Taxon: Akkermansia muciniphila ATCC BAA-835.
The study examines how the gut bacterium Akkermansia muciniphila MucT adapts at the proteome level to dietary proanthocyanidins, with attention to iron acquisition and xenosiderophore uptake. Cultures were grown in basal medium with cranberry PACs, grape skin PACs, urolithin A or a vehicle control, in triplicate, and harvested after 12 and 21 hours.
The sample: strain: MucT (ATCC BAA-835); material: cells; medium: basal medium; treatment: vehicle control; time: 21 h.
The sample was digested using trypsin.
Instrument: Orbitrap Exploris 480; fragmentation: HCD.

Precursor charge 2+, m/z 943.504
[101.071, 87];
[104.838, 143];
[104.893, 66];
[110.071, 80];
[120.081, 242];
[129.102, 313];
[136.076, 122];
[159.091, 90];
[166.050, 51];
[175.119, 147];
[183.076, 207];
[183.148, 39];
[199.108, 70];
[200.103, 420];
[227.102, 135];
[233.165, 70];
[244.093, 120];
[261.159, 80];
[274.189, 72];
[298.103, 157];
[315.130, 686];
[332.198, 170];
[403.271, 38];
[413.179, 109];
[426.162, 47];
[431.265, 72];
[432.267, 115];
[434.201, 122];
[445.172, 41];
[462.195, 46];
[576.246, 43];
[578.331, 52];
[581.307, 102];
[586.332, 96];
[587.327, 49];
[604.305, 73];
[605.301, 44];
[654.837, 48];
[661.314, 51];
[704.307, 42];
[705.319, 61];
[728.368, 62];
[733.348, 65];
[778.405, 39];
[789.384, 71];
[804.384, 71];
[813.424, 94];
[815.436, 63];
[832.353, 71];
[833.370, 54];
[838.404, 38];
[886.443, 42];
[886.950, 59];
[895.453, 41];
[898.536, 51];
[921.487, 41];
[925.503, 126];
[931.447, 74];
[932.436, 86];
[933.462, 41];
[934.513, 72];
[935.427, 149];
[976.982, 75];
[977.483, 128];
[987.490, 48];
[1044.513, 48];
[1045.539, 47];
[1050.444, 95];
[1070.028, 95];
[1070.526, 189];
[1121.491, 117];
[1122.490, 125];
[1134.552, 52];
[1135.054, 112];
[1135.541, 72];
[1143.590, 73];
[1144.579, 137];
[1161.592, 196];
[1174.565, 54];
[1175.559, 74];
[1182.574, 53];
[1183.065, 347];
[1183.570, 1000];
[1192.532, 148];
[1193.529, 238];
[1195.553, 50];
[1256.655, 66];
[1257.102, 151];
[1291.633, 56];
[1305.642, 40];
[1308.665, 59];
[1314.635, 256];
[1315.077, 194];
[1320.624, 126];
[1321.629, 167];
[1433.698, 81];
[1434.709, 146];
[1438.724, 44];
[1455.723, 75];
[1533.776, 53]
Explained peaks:
ion	m/z
y(1) +R	175.12
y(3) +TR	432.27
y(10)	1161.59
y(10)++	581.31
y(11) +F	1308.67
y(11)++	654.84
y(12) +F	1455.72
y(12)++	728.37
y(14)++ +AV	813.42
b(2) +FL	261.16
b(3) +A	332.20
b(4) +V	431.27
b(5) +F	578.33
y(10)-H2O	1143.59
y(10)-NH3	1144.58
y(11)-NH3	1291.63
y(12)-NH3	1438.72
a(2)	233.17
a(4)	403.27
imm F	120.08
Candidate: FLAVFFPAAVFEDTRR, 0.90
Elemental formula: C91H132N22O22
Calculated mass: 1884.9887 Da
Share of listed intensity explained: 17%
Bonds covered: 7 of 15
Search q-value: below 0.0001
Protein match: DNA topoisomerase (Amuc_0898, B2UQJ6)
Position in protein: 416-431
Measured neutral mass: 1884.993 Da
Apparently also in the isolation window: AQDFPEWYQQVIKAADMAENSEVR, charge 3, m/z 942.44; its peaks: b(2) 200.10, y(2) 274.19, b(3) 315.13, b(4) 462.20, y(5) 604.31, y(6) 733.35, y(7) 804.38, y(8) 935.43, y(9) 1050.44, y(10) 1121.49, y(11) 1192.53, y(12) 1320.62, y(13) 1433.70